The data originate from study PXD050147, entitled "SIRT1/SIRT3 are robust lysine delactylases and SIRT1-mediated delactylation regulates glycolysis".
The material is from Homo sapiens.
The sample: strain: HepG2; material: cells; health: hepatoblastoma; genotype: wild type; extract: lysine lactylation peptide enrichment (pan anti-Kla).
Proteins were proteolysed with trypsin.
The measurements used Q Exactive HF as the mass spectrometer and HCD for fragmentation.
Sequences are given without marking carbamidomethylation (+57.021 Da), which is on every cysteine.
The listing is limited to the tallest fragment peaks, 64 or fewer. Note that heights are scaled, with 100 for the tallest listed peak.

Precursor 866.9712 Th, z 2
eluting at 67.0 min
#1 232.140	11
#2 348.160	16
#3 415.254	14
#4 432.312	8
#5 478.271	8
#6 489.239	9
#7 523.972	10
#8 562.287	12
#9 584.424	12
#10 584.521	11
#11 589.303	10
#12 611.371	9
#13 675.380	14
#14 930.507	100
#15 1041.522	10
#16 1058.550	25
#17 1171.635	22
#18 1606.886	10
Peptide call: TLK[Lactyl]M[Oxidation]IQPSASGSLVGR
Estimated confidence: tentative, 40%
Measured neutral mass: 1731.928 Da
Peak annotations:
| m/z | ion |
|---|---|
| 232.140 | y2 |
| 348.160 | int. K[Lactyl]M[Oxidation] |
| 415.254 | b3 |
| 562.287 | b4 |
| 589.303 | int. K[Lactyl]M[Oxidation]IQ |
| 611.371 | b5-CH4SO |
| 675.380 | b5 |
| 930.507 | y10 |
| 1041.522 | b9-NH3 |
| 1058.550 | b9 |
| 1171.635 | y12 |